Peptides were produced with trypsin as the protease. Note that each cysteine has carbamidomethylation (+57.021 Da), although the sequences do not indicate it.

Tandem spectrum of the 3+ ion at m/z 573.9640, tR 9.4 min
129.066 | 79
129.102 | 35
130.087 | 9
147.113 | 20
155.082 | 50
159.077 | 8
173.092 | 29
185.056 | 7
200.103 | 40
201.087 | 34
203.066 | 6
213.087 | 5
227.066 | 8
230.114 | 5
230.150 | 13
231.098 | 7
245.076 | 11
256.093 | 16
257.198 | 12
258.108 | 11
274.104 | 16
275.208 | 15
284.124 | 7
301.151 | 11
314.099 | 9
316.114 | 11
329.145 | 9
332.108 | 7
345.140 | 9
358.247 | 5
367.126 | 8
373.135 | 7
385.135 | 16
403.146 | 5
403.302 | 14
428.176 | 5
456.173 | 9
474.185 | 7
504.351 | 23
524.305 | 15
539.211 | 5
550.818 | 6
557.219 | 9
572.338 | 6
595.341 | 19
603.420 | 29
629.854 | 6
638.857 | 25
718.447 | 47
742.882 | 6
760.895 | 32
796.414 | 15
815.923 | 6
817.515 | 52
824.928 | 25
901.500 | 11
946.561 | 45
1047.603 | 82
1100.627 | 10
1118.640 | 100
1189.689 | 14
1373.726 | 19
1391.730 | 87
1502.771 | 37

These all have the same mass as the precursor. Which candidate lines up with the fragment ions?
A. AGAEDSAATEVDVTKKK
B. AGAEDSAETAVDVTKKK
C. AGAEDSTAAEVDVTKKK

Choose A, AGAEDSAATEVDVTKKK.

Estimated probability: 0.99
Marked peaks:
| m/z | ion |
|---|---|
| 129.066 | b2 |
| 129.102 | y1-H2O |
| 130.087 | y1-NH3 |
| 147.113 | y1 |
| 155.082 | internal AT-H2O |
| 159.077 | internal SA |
| 173.092 | internal AT |
| 185.056 | internal DS-H2O |
| 200.103 | b3 |
| 201.087 | internal AE |
| 203.066 | internal DS |
| 213.087 | internal TE-H2O |
| 227.066 | internal ED-H2O |
| 230.114 | internal SAA |
| 230.150 | internal TK |
| 231.098 | internal TE |
| 245.076 | internal ED |
| 256.093 | internal DSA-H2O |
| 257.198 | y2-H2O |
| 258.108 | internal GAE |
| 274.104 | internal DSA |
| 275.208 | y2 |
| 301.151 | a4 |
| 314.099 | internal EDS-H2O |
| 316.114 | internal AED |
| 329.145 | b4 |
| 332.108 | internal EDS |
| 345.140 | internal DSAA |
| 358.247 | internal TKK |
| 373.135 | internal GAED |
| 403.146 | internal AEDS |
| 403.302 | y3 |
| 504.351 | y4 |
| 524.305 | y9++ |
| 550.818 | y10-H2O++ |
| 595.341 | y11++ |
| 603.420 | y5 |
| 629.854 | y12-H2O++ |
| 638.857 | y12++ |
| 718.447 | y6 |
| 760.895 | y14++ |
| 796.414 | y15++ |
| 815.923 | y16-H2O++ |
| 817.515 | y7 |
| 824.928 | y16++ |
| 946.561 | y8 |
| 1047.603 | y9 |
| 1100.627 | y10-H2O |
| 1118.640 | y10 |
| 1189.689 | y11 |
| 1373.726 | y13-H2O |
| 1391.730 | y13 |
| 1502.771 | y14-H2O |